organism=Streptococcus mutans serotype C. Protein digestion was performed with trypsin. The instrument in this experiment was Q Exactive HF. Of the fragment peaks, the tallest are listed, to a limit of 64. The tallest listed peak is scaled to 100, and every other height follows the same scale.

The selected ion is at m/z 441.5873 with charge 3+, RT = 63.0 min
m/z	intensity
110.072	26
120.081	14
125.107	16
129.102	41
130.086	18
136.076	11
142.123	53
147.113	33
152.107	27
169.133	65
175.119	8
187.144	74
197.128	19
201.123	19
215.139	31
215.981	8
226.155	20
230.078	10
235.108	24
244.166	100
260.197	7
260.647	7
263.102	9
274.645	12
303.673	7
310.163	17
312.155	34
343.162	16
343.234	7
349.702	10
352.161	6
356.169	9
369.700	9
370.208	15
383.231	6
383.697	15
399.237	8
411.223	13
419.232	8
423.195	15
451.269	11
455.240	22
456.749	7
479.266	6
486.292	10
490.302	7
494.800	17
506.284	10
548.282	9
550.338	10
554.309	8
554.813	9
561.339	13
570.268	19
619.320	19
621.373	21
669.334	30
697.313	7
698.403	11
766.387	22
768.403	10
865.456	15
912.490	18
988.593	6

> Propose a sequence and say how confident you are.
LTPVDVHAFVPK, almost certain, 99%

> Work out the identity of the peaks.
147.113 = y1+ | 244.166 = y2+ | 343.234 = y3+ | 490.302 = y4+ | 561.339 = y5+ | 698.403 = y6+ | 349.702 = y6++ | 399.237 = y7++ | 912.490 = y8+ | 456.749 = y8++ | 506.284 = y9++ | 554.813 = y10++ | 370.208 = y10+++ | 215.139 = b2+ | 129.102 = y1-H2O+ | 130.086 = y1-NH3+ | 226.155 = y2-H2O+ | 197.128 = b2-H2O+ | 187.144 = a2+ | 312.155 = int(PVD) | 352.161 = int(DVH) | 356.169 = int(HAF) | 411.223 = int(PVDV) | 455.240 = int(VHAF) | 548.282 = int(PVDVH) | 619.320 = int(PVDVHA) | 110.072 = immonium H | 120.081 = immonium F